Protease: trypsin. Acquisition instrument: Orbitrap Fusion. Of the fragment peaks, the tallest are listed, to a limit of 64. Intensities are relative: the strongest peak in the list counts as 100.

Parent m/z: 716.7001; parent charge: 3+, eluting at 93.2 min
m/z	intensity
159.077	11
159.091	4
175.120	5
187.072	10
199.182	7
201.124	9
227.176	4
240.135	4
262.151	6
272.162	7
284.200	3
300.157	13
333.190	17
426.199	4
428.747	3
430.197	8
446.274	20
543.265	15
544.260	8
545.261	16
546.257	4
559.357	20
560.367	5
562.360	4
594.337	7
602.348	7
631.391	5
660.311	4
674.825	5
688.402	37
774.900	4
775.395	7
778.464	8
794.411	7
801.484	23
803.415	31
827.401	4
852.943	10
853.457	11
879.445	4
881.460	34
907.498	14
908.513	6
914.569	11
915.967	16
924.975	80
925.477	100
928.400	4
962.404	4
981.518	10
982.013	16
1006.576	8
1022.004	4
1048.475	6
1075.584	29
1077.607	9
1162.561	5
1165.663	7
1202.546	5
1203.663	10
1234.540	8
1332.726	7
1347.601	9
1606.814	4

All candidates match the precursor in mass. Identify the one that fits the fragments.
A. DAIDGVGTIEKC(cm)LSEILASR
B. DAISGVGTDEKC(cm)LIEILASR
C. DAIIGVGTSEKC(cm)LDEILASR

Candidate B. Per candidate, the matched b and y ions number 10 for A, 21 for B and 11 for C.

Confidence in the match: 0.99
Assigned peaks: 175.120 is y1 | 262.151 is y2 | 333.190 is y3 | 446.274 is y4 | 559.357 is y5 | 688.402 is y6 | 801.484 is y7 | 914.569 is y8 | 1075.584 is y9 | 602.348 is y10²⁺ | 1332.726 is y11 | 774.900 is y13²⁺ | 803.415 is y14²⁺ | 852.943 is y15²⁺ | 881.460 is y16²⁺ | 924.975 is y17²⁺ | 981.518 is y18²⁺ | 187.072 is b2 | 300.157 is b3 | 1234.540 is b12 | 1347.601 is b13 | 794.411 is y14-H2O²⁺ | 915.967 is y17-H2O²⁺ | 426.199 is b5-H2O | 159.077 is a2 | 272.162 is a3 | 201.124 is int. IS | 775.395 is y13²⁺ M+1 | 925.477 is y17²⁺ M+1 | 982.013 is y18²⁺ M+1
Looks chimeric with: ILQAVEFPFLVR [z=2] - 227.176 is b2 | 631.391 is y5 | 778.464 is y6 | 1006.576 is y8 | 1077.607 is y9